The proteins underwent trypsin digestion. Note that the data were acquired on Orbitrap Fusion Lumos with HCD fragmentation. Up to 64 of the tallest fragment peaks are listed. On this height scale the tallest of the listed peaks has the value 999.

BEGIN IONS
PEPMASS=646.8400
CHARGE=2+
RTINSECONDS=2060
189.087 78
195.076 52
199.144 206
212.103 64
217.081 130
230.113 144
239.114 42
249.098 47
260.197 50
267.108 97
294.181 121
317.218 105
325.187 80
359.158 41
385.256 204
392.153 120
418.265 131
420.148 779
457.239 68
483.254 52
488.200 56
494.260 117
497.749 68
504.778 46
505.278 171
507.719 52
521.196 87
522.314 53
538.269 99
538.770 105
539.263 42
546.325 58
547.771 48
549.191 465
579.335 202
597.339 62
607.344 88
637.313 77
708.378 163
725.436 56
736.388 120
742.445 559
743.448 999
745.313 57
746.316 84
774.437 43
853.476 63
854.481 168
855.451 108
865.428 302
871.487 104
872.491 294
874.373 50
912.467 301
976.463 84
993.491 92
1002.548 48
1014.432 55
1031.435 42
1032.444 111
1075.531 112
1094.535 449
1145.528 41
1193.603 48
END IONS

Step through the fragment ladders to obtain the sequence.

With m/z 646.8400 and charge 2+, the precursor has a neutral mass of 1291.665 Da.

Take water plus a proton (19.018) as the start and read the y series from the C-terminus:
y2 294.181: +275.163 = tentatively F + K, order unknown
y4 494.260: +200.079 = tentatively A + E, order unknown
y5 607.344: +113.084 = L/I
y6 736.388: +129.044 = E
y7 865.428: +129.040 = E
y8 993.491: +128.063 = Q
y9 1094.535: +101.044 = T
y10 1193.603: +99.068 = V
MH+ - last y ion: 99.07 = V

Together the steps give VVTQEEL{200.079}{275.163}, with each open stretch written as its mass. L stands for leucine or isoleucine, which have the same mass.

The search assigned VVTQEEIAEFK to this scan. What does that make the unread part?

200.079: AE, 200.080 by calculation
275.163: FK, 275.163 by calculation
Peptide mass: 1291.666 Da (calculated).

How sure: very strong, 99%
Fragment matches: 294.181 y2; 494.260 y4; 607.344 y5; 736.388 y6; 865.428 y7; 993.491 y8; 1094.535 y9; 547.771 y9^2; 1193.603 y10; 199.144 b2; 976.463 y8-NH3; 538.770 y9-H2O^2; 539.263 y9-NH3^2; 359.158 TQE internal; 488.200 TQEE internal